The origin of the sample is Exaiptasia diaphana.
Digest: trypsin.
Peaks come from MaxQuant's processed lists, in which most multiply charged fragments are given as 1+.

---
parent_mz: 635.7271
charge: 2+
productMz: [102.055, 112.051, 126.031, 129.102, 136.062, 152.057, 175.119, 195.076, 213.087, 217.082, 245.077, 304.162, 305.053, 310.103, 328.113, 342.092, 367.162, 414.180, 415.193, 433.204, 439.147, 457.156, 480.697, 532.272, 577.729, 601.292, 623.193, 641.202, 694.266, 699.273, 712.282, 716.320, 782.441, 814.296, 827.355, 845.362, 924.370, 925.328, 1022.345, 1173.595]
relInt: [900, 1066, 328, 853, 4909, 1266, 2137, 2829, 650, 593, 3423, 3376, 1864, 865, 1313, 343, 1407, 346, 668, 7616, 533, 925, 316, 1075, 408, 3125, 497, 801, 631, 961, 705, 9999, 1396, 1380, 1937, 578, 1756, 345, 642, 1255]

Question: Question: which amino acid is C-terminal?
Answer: Arginine, symbol R.

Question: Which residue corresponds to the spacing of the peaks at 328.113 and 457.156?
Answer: Here the gap is 129.043, a match for glutamate (E) with its residue mass of 129.043.

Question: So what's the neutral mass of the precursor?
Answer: By the relation M = (m/z − 1.00728) × 2, M is 1269.440 Da.

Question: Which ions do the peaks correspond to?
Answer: {"y1 +R": 175.119, "y2 +E": 304.162, "y3 +E": 433.204, "y4 +V": 532.272, "y5 +S[+79.9663]": 699.273, "y6 +D": 814.296, "b2 +[-17.0265]-QT": 213.087, "b3 +D": 328.113, "b4 +E": 457.156, "y3-H2O": 415.193, "y5-H3PO4": 601.292, "y6-H3PO4": 716.320, "y7-H3PO4": 845.362, "y7-H2O": 925.328, "y8-H3PO4^2": 480.697, "b2-H2O": 195.076, "b3-H2O": 310.103, "b4-H2O": 439.147, "b6-H3PO4": 641.202, "internal TD": 217.082, "internal DE": 245.077, "imm. E": 102.055}

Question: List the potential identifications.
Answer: [-17.0265]-QTDEDS[+79.9663]VEER
Probability: 99%
Next best: none in contention

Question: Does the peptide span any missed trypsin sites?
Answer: No.

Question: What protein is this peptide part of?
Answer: G-protein coupled receptors family 1 profile domain-containing protein (A0A913XV11), residues 356 to 365.

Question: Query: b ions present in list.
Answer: b2, b3 and b4.

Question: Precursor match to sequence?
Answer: From the calculated m/z, 635.7272, an error of -0.1 ppm follows.